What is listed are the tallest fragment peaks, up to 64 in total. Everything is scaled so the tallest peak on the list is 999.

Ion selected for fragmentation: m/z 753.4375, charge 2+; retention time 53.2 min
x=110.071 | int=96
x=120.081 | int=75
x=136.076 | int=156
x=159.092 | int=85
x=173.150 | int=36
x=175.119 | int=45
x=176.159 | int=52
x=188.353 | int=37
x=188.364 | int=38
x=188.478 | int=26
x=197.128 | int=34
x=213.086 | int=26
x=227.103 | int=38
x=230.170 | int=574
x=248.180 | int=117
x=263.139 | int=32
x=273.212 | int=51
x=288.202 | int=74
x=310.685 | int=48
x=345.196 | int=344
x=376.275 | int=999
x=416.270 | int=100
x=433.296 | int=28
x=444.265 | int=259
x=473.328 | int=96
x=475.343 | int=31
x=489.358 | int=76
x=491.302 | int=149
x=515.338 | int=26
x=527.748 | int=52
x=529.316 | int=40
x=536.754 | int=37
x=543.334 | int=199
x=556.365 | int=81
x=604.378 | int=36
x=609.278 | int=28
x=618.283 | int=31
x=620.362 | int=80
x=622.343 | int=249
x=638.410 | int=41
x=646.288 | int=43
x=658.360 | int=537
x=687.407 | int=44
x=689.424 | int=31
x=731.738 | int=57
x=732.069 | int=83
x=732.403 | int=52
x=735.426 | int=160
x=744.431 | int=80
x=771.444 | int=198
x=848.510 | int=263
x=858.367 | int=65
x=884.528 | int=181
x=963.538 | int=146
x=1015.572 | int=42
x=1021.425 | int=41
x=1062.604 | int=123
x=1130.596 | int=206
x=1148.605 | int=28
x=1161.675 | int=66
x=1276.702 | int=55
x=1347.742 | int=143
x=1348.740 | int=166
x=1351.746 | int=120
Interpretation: [TMT6plex]-DVVDLIMDK[TMT6plex], confident
Mods: a TMT 6/10/11-plex tag on the N-terminus and a TMT 6/10/11-plex tag on K9 | Share of listed intensity explained: 65% | Protein: Pre-heme d1 synthase (ahbC, A0A6P1ZKS9) | Protein positions: 235-243 | Taxon: Oceanidesulfovibrio marinus | Measured neutral mass: 1504.860 Da | Residues the ladder does not order: none
Identified fragments: 230.170 whole tag, 345.196 b1, 376.275 y1, 416.270 a2, 444.265 b2, 491.302 y2, 515.338 a3, 543.334 b3, 622.343 y3, 658.360 b4, 735.426 y4, 744.431 parent-H2O++, 771.444 b5, 848.510 y5, 884.528 b6, 963.538 y6, 1015.572 b7, 1062.604 y7, 1130.596 b8, 1161.675 y8

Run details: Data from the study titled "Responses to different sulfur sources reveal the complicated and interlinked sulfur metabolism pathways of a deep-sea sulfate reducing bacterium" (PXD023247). The sample was obtained from Oceanidesulfovibrio marinus. Sample conditions: run type: fraction series; strain: CS1; material: cells. Digested with trypsin. MS2 spectra: HCD, acquired on Q Exactive Plus.